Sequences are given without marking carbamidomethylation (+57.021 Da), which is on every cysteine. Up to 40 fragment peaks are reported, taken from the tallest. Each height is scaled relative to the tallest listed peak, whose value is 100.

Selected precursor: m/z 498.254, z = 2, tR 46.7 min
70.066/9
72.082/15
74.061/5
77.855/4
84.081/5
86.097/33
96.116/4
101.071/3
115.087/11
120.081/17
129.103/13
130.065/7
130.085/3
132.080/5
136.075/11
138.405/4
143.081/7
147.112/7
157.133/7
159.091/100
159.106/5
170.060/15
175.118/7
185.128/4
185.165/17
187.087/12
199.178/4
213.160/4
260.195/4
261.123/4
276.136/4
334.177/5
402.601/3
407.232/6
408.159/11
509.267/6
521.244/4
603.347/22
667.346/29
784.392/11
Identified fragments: 147.112 = y1 +K; 260.195 = y2 +L; 407.232 = y3 +M[+15.9949]; 667.346 = y5 +PY; 334.177 = y5^2; 143.081 = b2 +AA; 129.103 = y1-H2O; 130.085 = y1-NH3; 603.347 = y5-CH4SO; 115.087 = a2; 261.123 = int(PY); 408.159 = int(PYM[+15.9949]); 521.244 = int(PYM[+15.9949]L); 70.066 = imm(P); 84.081 = imm(K-NH3); 86.097 = imm(L/I); 136.075 = imm(Y); 159.091 = imm(W)
Matches:
  AAWPYM[+15.9949]LK, 0.99
Elemental formula: C48H70N10O11S
Calculated mass: 994.4946 Da
Backbone bonds with an ion: 5 of 7
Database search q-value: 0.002
From protein: Peroxisomal hydratase-dehydrogenase-epimerase (ASPBRDRAFT_36029, A0A1L9UYQ0)
Location: 426-433
Species: Aspergillus brasiliensis
Observed mass: 994.493 Da

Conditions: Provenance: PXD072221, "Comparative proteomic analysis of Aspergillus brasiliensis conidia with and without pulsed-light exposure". Source species: Aspergillus brasiliensis CBS 101740. Cleaved with trypsin. Recorded on Q Exactive HF.